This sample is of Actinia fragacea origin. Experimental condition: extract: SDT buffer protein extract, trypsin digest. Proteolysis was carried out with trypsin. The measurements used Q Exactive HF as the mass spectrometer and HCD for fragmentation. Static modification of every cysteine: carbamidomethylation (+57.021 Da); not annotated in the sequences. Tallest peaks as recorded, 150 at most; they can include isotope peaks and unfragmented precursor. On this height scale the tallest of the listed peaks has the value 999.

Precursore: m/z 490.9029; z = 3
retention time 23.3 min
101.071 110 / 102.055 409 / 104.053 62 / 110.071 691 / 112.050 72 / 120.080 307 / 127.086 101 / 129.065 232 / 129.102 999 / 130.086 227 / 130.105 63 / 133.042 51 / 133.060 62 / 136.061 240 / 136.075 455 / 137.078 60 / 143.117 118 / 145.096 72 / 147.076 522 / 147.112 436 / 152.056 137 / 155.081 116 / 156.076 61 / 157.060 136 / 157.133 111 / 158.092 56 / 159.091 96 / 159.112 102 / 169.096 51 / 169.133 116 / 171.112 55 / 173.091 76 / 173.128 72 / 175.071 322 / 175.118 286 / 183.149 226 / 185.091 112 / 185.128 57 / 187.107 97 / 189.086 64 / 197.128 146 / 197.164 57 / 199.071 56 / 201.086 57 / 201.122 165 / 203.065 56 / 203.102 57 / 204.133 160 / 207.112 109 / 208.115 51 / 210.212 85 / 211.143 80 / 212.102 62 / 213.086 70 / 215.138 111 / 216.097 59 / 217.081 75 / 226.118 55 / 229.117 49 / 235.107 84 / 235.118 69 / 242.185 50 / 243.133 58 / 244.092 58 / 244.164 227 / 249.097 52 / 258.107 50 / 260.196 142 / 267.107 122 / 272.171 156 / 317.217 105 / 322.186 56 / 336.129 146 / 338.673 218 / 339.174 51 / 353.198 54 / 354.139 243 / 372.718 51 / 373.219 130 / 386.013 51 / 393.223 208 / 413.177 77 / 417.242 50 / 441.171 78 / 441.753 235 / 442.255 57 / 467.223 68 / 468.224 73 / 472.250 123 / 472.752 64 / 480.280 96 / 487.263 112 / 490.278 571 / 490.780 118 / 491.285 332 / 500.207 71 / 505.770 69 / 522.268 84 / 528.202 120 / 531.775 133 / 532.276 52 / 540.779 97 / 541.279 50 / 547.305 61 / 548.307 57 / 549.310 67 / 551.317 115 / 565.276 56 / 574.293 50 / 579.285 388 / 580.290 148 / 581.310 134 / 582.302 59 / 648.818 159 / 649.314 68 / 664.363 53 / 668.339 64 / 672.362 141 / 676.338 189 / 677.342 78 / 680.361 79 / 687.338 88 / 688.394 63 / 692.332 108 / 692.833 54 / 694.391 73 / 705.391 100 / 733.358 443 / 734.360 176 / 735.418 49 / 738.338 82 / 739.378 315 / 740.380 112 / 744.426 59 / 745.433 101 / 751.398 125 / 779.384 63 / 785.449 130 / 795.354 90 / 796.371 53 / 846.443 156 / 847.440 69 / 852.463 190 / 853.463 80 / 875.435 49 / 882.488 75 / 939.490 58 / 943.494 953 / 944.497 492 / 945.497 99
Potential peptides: {"SSSEHPLGPGEAFR": 0.99}
Formula: C63H95N19O22
Precursor error: -2.1 ppm
Explained intensity: 41%
Backbone bonds with an ion: 12 of 13
Source protein: Zinc finger RNA-binding protein-like (LOC116290562, A0A6P8HAJ9)
Protein positions: 915-928
Measured neutral mass: 1469.687 Da
Peaks accounted for: {"102.055": "immonium E", "110.071": "immonium H", "120.080": "immonium F", "147.076": "a2", "157.060": "b2-H2O", "158.092": "y1-NH3", "175.071": "b2", "175.118": "y1", "212.102": "int. GPG", "244.092": "b3-H2O", "258.107": "int. GEA", "322.186": "y2", "336.129": "int. SEH-H2O", "338.673": "y6²⁺", "339.174": "y6²⁺ 13C", "354.139": "int. SEH", "393.223": "y3", "441.171": "int. SSEH", "472.250": "y9²⁺", "472.752": "y9²⁺ 13C", "500.207": "a5", "522.268": "y4", "528.202": "b5", "531.775": "y10-H2O²⁺", "532.276": "y10-H2O²⁺ 13C", "540.779": "y10²⁺", "541.279": "y10²⁺ 13C", "579.285": "y5", "580.290": "y5 13C", "648.818": "y12²⁺", "649.314": "y12²⁺ 13C", "676.338": "y6", "677.342": "y6 13C", "692.332": "y13²⁺", "692.833": "y13²⁺ 13C", "733.358": "y7", "734.360": "y7 13C", "738.338": "b7", "795.354": "b8", "846.443": "y8", "847.440": "y8 13C", "943.494": "y9", "944.497": "y9 13C", "945.497": "y9 13C2"}